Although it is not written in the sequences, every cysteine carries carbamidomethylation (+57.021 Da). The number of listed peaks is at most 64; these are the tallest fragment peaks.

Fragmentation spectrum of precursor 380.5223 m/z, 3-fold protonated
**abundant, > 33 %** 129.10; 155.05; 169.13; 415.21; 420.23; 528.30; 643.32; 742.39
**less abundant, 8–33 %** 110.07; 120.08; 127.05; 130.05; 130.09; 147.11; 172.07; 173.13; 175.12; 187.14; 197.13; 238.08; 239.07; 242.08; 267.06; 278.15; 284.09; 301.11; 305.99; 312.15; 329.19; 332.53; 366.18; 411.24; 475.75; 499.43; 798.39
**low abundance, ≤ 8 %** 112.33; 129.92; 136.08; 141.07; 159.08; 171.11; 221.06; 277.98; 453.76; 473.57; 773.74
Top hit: NGEPVDLHMK (99%)
PTMs: none
Chemical formula: C48H78N14O16S
Precursor mass error: +0.9 ppm
Share of listed intensity explained: 70%
Bonds covered: 8 of 9
Species: Homo sapiens
Order not shown by the fragments: N1-G2
Peak identities: y5 (643.32) | y7²⁺ (420.23) | internal PV-CO (169.13) | b2-NH3 (155.05) | y4 (528.30) | y1-H2O (129.10) | y6 (742.39) | y3 (415.21) | internal PV (197.13) | b2 (172.07) | y1 (147.11) | internal PVD (312.15) | b3 (301.11) | b3-NH3 (284.09) | y2 (278.15) | Imm-H (110.07) | internal DLH (366.18) | y8-H2O²⁺ (475.75) | y1-NH3 (130.09)

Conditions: Sample source (organism): Homo sapiens. Spectra were acquired by HCD fragmentation.